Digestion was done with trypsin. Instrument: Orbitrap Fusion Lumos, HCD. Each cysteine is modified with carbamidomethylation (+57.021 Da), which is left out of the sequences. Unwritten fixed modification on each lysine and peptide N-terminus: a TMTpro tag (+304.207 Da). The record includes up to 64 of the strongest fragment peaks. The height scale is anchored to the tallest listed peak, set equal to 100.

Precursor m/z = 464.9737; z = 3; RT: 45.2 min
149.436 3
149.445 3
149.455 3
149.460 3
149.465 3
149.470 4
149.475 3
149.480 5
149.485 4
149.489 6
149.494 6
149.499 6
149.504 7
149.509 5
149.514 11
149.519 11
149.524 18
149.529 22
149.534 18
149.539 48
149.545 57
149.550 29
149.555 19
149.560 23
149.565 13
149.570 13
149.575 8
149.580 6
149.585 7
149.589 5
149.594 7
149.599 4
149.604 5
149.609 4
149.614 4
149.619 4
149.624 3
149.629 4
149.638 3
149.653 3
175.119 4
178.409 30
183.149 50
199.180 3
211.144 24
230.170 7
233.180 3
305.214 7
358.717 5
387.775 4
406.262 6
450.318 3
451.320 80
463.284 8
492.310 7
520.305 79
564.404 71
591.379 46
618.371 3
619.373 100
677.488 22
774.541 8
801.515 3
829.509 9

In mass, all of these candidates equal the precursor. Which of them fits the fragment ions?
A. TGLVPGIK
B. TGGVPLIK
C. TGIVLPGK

(B)

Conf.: 85%
Lower-ranked matches: TGGVPILK (10%)
Fragment matches (first sequence):
305.214: cleaved tag
387.775: y_4²⁺
406.262: b_1
451.320: y_1
463.284: b_2
492.310: a_3
520.305: b_3
564.404: y_2
591.379: a_4
619.373: b_4
677.488: y_3
774.541: y_4
801.515: a_6
829.509: b_6